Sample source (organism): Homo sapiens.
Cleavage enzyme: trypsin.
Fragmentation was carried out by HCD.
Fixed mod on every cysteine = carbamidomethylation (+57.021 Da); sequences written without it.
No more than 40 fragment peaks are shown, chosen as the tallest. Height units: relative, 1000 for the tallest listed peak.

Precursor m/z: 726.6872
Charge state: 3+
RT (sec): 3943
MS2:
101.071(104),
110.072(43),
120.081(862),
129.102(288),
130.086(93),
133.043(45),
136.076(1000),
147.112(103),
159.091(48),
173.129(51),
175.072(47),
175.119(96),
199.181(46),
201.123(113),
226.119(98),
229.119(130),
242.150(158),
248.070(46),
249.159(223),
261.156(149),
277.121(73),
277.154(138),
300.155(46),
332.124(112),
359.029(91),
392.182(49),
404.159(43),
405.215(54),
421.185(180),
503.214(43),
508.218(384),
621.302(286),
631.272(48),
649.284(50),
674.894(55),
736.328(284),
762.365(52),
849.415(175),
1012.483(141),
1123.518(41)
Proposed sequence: DSFEGLLYLQYLDLSCNK [99%]
Modified residues: only the fixed ones | Chemical formula: C98H148N22O32S | Mass error: +2.2 ppm | Backbone bonds with an ion: 10 of 17 | Neutral mass: 2177.040 Da | Residues whose order the peaks leave open: D1-L6, Y8-Q10
Fragment matches:
- 101.071: immonium Q
- 120.081: immonium F
- 129.102: y1-H2O
- 130.086: y1-NH3
- 133.043: immonium C(cam)
- 136.076: immonium Y
- 147.112: y1
- 173.129: internal LS-CO
- 175.072: a2
- 201.123: internal LS
- 229.119: internal LD
- 242.150: internal LQ
- 248.070: internal SC
- 249.159: internal LY-CO
- 261.156: y2
- 277.154: internal LY
- 300.155: internal EGL
- 332.124: b3-H2O
- 392.182: internal YLD
- 404.159: y3-NH3
- 405.215: internal YLQ
- 421.185: y3
- 508.218: y4
- 621.302: y5
- 631.272: b6-H2O
- 649.284: b6
- 736.328: y6
- 762.365: b7
- 849.415: y7
- 1012.483: y8
- 1123.518: y9-NH3